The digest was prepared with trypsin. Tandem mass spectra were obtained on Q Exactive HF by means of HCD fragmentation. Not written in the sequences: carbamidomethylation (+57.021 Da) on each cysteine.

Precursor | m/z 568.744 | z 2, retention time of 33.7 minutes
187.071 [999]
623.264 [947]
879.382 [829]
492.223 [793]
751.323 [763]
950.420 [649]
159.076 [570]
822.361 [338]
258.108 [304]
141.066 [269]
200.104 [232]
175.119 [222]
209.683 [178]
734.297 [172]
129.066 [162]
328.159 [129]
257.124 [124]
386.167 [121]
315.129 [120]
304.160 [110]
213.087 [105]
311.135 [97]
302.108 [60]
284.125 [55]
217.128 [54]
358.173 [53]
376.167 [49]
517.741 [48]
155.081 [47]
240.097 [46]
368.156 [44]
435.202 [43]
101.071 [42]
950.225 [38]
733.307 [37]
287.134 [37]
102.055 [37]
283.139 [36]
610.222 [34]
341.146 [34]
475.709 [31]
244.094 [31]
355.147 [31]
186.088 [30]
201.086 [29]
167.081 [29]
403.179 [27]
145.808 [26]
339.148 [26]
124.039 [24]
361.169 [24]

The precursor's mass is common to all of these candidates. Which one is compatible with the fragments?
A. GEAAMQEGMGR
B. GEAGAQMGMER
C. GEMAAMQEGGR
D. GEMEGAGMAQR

Chosen: B (GEAGAQMGMER).

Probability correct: 99%
Assigned peaks: [(101.071, "imm. Q"), (102.055, "imm. E"), (129.066, "internal AG"), (159.076, "a2"), (175.119, "y1"), (187.071, "b2"), (200.104, "internal AQ"), (201.086, "internal EA"), (240.097, "b3-H2O"), (257.124, "internal GAQ"), (258.108, "b3"), (287.134, "y2-NH3"), (304.160, "y2"), (315.129, "b4"), (328.159, "internal AGAQ"), (358.173, "a5"), (368.156, "b5-H2O"), (376.167, "y6^2"), (386.167, "b5"), (435.202, "y3"), (475.709, "y9^2"), (492.223, "y4"), (623.264, "y5"), (733.307, "y6-H2O"), (734.297, "y6-NH3"), (751.323, "y6"), (822.361, "y7"), (879.382, "y8"), (950.420, "y9")]